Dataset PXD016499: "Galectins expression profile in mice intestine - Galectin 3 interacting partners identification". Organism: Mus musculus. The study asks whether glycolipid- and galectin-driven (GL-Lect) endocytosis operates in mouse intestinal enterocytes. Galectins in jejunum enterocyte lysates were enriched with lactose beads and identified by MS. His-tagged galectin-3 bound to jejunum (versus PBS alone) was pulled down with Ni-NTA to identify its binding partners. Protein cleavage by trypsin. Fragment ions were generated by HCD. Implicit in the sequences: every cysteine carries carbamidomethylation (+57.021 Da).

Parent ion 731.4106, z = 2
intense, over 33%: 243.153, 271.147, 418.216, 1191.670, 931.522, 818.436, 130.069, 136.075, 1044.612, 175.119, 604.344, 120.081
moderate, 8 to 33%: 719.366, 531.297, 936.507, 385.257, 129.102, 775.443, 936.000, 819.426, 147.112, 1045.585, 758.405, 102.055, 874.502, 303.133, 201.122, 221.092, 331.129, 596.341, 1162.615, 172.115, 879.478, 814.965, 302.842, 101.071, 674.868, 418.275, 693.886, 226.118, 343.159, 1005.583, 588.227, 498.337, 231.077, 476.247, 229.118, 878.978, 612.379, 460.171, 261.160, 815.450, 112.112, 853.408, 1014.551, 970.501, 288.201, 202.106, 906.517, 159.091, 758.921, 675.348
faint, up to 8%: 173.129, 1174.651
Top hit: [+26.0157]-IMFLLVDKETAR
Estimated probability: 35%
Observed mass: 1460.807 Da
What each peak is:
imm E 102.055
a1 112.112
imm F 120.081
y1 175.119
a2 243.153
FL internal 261.160
b2 271.147
b3 418.216
y4 476.247
b4 531.297
y10++ 596.341
y5 604.344
y6 719.366
y7 818.436
y8 931.522
y9 1044.612
y10-NH3 1174.651
y10 1191.670